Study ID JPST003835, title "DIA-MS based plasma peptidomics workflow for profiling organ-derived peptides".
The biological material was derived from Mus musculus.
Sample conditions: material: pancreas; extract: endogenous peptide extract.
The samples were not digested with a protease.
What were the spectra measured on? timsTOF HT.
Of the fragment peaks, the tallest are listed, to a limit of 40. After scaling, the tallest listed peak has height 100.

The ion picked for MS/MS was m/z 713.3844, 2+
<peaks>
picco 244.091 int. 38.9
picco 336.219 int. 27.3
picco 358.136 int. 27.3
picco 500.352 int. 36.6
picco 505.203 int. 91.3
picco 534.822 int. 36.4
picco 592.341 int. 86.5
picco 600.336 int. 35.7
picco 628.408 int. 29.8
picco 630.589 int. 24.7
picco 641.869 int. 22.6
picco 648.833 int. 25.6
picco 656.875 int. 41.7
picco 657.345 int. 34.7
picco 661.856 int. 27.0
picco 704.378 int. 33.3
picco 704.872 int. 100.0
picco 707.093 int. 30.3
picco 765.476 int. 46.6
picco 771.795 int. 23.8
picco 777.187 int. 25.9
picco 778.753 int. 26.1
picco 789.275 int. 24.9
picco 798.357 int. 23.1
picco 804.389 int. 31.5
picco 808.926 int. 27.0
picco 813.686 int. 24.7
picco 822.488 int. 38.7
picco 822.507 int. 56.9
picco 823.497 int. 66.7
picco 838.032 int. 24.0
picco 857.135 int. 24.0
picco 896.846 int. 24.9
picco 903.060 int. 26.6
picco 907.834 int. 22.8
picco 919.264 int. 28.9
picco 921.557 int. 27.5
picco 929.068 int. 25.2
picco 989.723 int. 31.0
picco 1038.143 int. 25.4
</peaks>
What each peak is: y4 at 500.35 | y5 at 628.41 | y6 at 765.48 | y7 at 822.49 | y8 at 921.56 | y9(2+) at 534.82 | b2 at 244.09 | b3 at 358.14 | b4 at 505.20 | b7 at 798.36 | precursor-H2O(2+) at 704.38 | precursor-NH3(2+) at 704.87
Leading candidate: NENFVGHQVLRI
P(correct): 99%
Chemical formula: C63H100N20O18
Calculated mass: 1424.7524 Da
Matched intensity: 37%
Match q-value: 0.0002
Observed mass: 1424.754 Da
Stretches of unproven order: N1-E2, V9-I12